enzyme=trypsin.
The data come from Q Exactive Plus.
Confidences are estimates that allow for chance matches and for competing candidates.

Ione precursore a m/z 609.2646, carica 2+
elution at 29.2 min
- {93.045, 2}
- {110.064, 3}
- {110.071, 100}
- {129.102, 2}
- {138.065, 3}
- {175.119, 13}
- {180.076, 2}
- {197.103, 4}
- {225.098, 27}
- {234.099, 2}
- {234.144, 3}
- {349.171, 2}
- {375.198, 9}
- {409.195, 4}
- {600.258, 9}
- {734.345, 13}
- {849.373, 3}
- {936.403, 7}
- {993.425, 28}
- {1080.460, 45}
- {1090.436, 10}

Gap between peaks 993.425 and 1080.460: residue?
That is a gap of 87.035, so it matches serine (S) (residue mass 87.032).

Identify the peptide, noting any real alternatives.
  HSGSDMVEAER | confident, 99%

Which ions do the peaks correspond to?
y1	175.119
y3	375.198
y6	734.345
y7	849.373
y8	936.403
y9	993.425
y10	1080.460
b2	225.098
a2	197.103
precursor-18^2	600.258
imm H	110.071